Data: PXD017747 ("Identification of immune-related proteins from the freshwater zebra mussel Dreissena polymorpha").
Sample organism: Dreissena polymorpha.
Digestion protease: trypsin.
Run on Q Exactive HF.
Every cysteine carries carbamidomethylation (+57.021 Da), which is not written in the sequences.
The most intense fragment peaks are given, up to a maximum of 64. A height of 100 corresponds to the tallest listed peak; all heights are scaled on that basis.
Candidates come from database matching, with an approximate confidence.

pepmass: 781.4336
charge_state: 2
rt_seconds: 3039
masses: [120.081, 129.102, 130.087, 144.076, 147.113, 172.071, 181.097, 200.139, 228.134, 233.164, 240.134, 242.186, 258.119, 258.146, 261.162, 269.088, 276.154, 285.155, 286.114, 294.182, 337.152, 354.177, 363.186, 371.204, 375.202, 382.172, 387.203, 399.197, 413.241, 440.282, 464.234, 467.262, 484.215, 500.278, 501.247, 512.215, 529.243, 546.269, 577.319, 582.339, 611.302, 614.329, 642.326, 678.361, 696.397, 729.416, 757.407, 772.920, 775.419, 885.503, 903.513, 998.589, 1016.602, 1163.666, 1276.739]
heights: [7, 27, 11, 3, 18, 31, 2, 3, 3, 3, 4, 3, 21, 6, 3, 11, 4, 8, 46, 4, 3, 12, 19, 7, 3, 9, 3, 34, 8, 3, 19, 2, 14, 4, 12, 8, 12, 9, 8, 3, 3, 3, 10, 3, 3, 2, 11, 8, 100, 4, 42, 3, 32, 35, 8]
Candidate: NGNLFLKPTLTSEK
Match confidence: 99%
Precursor mass error: +1.0 ppm
Bonds covered: 12 of 13
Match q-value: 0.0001
Protein's organism: Dreissena polymorpha
Measured neutral mass: 1560.853 Da
Peak annotations: 775.419: y_7, 286.114: b_3, 903.513: y_8, 1163.666: y_10, 399.197: b_4, 1016.602: y_9, 172.071: b_2, 129.102: y_1-H2O, 258.119: a_3, 464.234: y_4, 363.186: y_3, 147.113: y_1, 529.243: b_5-NH3, 130.087: y_1-NH3, 757.407: y_7-H2O, 269.088: b_3-NH3, 642.326: b_6-NH3, 382.172: b_4-NH3, 546.269: b_5, 772.920: precursor-NH3²⁺, 1276.739: y_11, 413.241: internal PTLT, 577.319: y_5, 285.155: internal GNL, 120.081: F immonium, 371.204: a_4, 258.146: y_2-H2O, 885.503: y_8-H2O, 276.154: y_2, 228.134: internal NL, 375.202: internal NLF, 242.186: internal LK, 582.339: y_10²⁺, 144.076: a_2, 998.589: y_9-H2O, 678.361: y_6, 200.139: internal NL-CO